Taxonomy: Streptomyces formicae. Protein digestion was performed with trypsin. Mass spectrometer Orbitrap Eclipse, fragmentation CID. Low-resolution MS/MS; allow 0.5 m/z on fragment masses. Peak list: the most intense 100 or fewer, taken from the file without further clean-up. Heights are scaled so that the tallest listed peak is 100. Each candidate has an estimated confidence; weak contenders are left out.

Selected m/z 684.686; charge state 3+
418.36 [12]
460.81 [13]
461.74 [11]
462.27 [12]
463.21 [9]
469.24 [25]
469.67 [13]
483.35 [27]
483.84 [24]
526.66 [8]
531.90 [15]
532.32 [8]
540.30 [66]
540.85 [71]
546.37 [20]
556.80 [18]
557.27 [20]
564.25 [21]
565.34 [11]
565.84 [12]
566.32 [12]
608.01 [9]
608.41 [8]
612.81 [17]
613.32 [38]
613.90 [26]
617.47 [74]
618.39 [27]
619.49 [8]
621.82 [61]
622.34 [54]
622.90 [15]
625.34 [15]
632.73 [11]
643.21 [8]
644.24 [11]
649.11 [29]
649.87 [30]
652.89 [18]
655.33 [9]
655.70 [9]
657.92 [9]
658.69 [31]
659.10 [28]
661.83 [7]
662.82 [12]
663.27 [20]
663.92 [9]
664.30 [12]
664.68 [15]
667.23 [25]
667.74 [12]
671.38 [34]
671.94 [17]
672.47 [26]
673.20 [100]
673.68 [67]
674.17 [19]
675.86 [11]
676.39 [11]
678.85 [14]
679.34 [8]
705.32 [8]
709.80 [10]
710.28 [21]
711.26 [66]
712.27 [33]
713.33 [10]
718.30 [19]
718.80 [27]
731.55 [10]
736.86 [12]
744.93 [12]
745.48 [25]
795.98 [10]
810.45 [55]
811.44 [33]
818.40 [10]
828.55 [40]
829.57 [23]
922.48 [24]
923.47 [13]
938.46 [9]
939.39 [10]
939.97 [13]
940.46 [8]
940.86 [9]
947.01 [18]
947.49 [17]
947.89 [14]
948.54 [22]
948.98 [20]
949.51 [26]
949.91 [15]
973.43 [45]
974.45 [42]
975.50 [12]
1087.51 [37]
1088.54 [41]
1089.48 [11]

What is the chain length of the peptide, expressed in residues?
15 residues in total.

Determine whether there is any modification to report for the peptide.
Yes. The peptide carries the following: a TMTpro tag on the N-terminus and carbamidomethylation on C14.

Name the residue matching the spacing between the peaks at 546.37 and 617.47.
Between the peaks lies a gap of 71.10, matching alanine (A), for which the residue mass is 71.04.

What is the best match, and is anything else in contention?
1. (tmtpro)-IGAAPNHNYVFTQC(cam)R, confident

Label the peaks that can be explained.
418.36: b1 | 463.21: y3 | 483.35: b7^2+ | 526.66: y13^3+ | 540.30: b8^2+ | 546.37: b3 | 564.25: y4 | 612.81: y9^2+ or b9-H2O^2+ | 617.47: b4 | 618.39: b4 isotope | 621.82: b9^2+ | 671.38: b10^2+ | 711.26: y5 | 712.27: y5 isotope | 744.93: b11^2+ or y12-H2O^2+ | 810.45: y6 | 811.44: y6 isotope | 828.55: b6 | 829.57: b6 isotope | 973.43: y7 | 1087.51: y8

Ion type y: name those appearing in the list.
y3, y4, y5, y6, y7, y8 and y13.

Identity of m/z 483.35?
The signal at m/z 483.35 is annotated b7^2+: the first 7 residues (IGAAPNH), charge 2+.

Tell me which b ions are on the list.
b1, b3, b4, b6, b7, b8, b9 and b10.